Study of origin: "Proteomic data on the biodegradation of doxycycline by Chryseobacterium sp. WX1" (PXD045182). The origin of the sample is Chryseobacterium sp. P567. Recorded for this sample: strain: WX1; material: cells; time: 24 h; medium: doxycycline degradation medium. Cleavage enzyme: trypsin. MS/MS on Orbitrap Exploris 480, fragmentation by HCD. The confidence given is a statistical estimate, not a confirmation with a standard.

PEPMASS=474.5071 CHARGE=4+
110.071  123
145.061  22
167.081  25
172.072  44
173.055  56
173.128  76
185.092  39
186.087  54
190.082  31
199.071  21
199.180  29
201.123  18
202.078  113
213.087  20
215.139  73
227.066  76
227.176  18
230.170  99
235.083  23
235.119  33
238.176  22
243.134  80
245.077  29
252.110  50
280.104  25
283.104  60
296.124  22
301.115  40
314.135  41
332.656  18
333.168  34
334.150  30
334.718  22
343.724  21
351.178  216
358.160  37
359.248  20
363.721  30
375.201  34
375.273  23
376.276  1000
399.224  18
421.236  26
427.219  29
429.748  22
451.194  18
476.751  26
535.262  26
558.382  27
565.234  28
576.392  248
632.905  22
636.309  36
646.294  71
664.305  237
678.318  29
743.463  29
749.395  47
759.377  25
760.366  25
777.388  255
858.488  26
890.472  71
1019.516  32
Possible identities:
* VNHPSEILEDGQTVK(+229.16) (confidence 0.99)
PTMs: a TMT 6/10/11-plex tag on K15; Elemental formula: C79[13C]4H136N21[15N]O28; Calculated mass: 1893.9999 Da; Precursor error: -0.3 ppm; Explained intensity: 86%; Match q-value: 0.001; Observed mass: 1893.999 Da; Stretches of unproven order: V1-H3, P4-S5, D10-Q12
Fragment annotation:
110.071  123 imm(H)
145.061  22 internal DG-CO
167.081  25 internal PS-H2O
172.072  44 ?
173.055  56 internal DG
173.128  76 internal TV-CO
185.092  39 internal PS
186.087  54 internal GQ
190.082  31 ?
199.071  21 ?
199.180  29 internal IL-CO
201.123  18 internal TV
202.078  113 ?
213.087  20 ?
215.139  73 internal EI-CO
227.066  76 internal ED-H2O
227.176  18 internal IL
230.170  99 intact tag
235.083  23 ?
235.119  33 internal HP
238.176  22 y2++
243.134  80 internal EI
245.077  29 internal ED
252.110  50 internal NH
280.104  25 ?
283.104  60 ?
296.124  22 internal PSE-H2O
301.115  40 internal DGQ
314.135  41 internal PSE
332.656  18 b6++
333.168  34 b3-H2O
334.150  30 b3-NH3
334.718  22 ?
343.724  21 y4-H2O++
351.178  216 b3
358.160  37 internal LED
359.248  20 y1-NH3
363.721  30 ?
375.201  34 ?
375.273  23 ?
376.276  1000 y1
399.224  18 ?
421.236  26 ?
427.219  29 internal PSEI
429.748  22 y6-H2O++
451.194  18 internal HPSE
476.751  26 ?
535.262  26 b5
558.382  27 y3-H2O
565.234  28 ?
576.392  248 y3
632.905  22 ?
636.309  36 a6
646.294  71 b6-H2O
664.305  237 b6
678.318  29 ?
743.463  29 y5-H2O
749.395  47 a7
759.377  25 b7-H2O
760.366  25 b14++
777.388  255 b7
858.488  26 y6-H2O
890.472  71 b8
1019.516  32 b9